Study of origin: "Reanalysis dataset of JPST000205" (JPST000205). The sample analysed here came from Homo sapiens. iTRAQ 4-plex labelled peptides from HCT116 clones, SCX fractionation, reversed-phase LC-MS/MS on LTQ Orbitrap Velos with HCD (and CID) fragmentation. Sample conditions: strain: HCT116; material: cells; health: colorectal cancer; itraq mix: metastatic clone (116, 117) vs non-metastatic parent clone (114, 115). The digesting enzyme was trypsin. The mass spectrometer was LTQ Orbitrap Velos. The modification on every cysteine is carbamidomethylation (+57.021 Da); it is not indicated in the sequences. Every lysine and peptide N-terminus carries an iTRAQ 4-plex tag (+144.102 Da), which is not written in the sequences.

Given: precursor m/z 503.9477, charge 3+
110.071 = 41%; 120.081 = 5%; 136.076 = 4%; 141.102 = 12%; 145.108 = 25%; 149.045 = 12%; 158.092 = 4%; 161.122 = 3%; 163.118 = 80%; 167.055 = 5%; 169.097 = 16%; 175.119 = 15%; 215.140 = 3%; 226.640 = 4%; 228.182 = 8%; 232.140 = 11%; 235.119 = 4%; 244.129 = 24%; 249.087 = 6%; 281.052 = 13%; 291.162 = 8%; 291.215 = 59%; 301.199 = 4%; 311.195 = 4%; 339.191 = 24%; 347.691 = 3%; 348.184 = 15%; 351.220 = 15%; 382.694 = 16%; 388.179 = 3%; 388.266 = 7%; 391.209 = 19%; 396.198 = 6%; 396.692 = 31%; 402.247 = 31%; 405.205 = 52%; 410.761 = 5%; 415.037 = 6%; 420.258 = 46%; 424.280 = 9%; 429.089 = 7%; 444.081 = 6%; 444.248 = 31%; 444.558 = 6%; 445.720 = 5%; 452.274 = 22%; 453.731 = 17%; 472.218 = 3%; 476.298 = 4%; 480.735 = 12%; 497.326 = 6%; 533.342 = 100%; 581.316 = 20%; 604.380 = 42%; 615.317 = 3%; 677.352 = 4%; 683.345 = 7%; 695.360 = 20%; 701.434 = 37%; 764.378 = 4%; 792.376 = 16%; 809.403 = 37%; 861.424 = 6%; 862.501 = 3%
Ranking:
#1 GHLENNPALEK, confident
PTMs: only the fixed ones
Calculated monoisotopic mass: 1508.8191 Da
Precursor mass error: +1.5 ppm
Share of listed intensity explained: 67%
Bonds covered: 9 of 10
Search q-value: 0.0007
Residues the ladder does not order: G1-H2
Peak assignments: 291.215 y1 | 420.258 y2 | 533.342 y3 | 604.380 y4 | 701.434 y5 | 351.220 y5++ | 339.191 b2 | 452.274 b3 | 226.640 b3++ | 581.316 b4 | 291.162 b4++ | 695.360 b5 | 348.184 b5++ | 809.403 b6 | 405.205 b6++ | 453.731 b7++ | 402.247 y2-H2O | 677.352 b5-H2O | 792.376 b6-NH3 | 396.198 b6-H2O++ | 396.692 b6-NH3++ | 480.735 b8-NH3++ | 311.195 a2 | 424.280 a3 | 141.102 internal-PA-CO | 169.097 internal-PA | 110.071 immonium H | 145.108 cleaved tag